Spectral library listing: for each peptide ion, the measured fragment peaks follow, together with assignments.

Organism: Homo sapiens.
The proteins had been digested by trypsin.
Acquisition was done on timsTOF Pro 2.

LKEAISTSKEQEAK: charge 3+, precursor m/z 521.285
| 240.088 | 9 |
| 284.156 | 11 |
| 291.080 | 12 |
| 371.331 | 11 |
| 383.197 | 13 |
| 388.150 | 11 |
| 391.200 | 11 |
| 405.865 | 20 |
| 476.192 | 10 |
| 477.925 | 16 |
| 483.587 | 24 |
| 485.966 | 15 |
| 487.217 | 20 |
| 515.255 | 11 |
| 516.618 | 36 |
| 545.712 | 16 |
| 546.273 | 11 |
| 549.758 | 11 |
| 563.293 | 11 |
| 570.253 | 10 |
| 575.324 | 10 |
| 578.809 | 11 |
| 584.266 | 10 |
| 595.796 | 15 |
| 604.316 | 14 |
| 609.591 | 18 |
| 614.783 | 18 |
| 616.352 | 17 |
| 642.374 | 10 | b6
| 651.830 | 15 | y12-H2O++
| 654.843 | 10 |
| 703.337 | 21 |
| 704.255 | 10 |
| 706.870 | 17 |
| 715.411 | 10 |
| 717.398 | 15 |
| 718.892 | 28 |
| 732.387 | 18 | y6
| 762.332 | 10 |
| 764.371 | 11 |
| 775.337 | 14 |
| 801.402 | 12 | y7-H2O
| 813.445 | 11 | b8-NH3
| 819.425 | 14 | y7
| 819.631 | 16 |
| 829.353 | 23 |
| 842.261 | 9 |
| 867.366 | 10 |
| 892.320 | 10 |
| 975.484 | 10 |
| 1007.495 | 30 | y9
| 1021.470 | 12 |
| 1088.138 | 22 |
| 1120.584 | 57 | y10
| 1137.615 | 10 |
| 1214.637 | 18 |
| 1303.637 | 32 | y12-NH3
| 1320.669 | 100 | y12
| 1322.648 | 26 |
| 1448.764 | 47 | y13
| 1451.769 | 30 |
| 1561.848 | 62 | parent
| 1572.341 | 11 |
| 1980.936 | 67 |
Confidence: confident, 99%

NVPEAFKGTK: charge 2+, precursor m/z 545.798
| 276.159 | 1 |
| 298.138 | 1 | int. PEA
| 305.189 | 2 |
| 316.150 | 2 |
| 415.214 | 1 |
| 417.199 | 3 |
| 430.737 | 2 |
| 433.277 | 4 | y4
| 439.743 | 3 |
| 439.980 | 1 |
| 445.213 | 3 |
| 467.689 | 2 |
| 488.775 | 1 | y9++
| 489.286 | 2 |
| 505.328 | 1 |
| 506.757 | 1 |
| 532.266 | 1 |
| 542.255 | 1 |
| 559.074 | 2 |
| 573.317 | 4 |
| 580.333 | 4 |
| 592.325 | 1 |
| 613.312 | 3 |
| 630.316 | 3 |
| 633.368 | 3 | y6-H2O
| 649.351 | 1 |
| 651.378 | 19 | y6
| 688.339 | 1 |
| 706.372 | 14 |
| 713.340 | 2 |
| 731.368 | 7 |
| 732.381 | 2 |
| 749.374 | 1 |
| 750.389 | 3 |
| 762.407 | 3 | y7-H2O
| 763.399 | 2 | y7-NH3
| 780.423 | 8 | y7
| 782.432 | 2 |
| 787.438 | 1 |
| 791.414 | 1 |
| 805.437 | 4 |
| 813.430 | 3 |
| 859.444 | 11 |
| 877.474 | 100 | y8
| 892.474 | 2 |
| 902.455 | 1 |
| 924.375 | 1 |
| 976.537 | 2 | y9
| 979.521 | 3 |
| 986.530 | 4 |
| 1027.524 | 3 |
| 1045.558 | 5 |
| 1091.611 | 6 |
Confidence: confident, 99%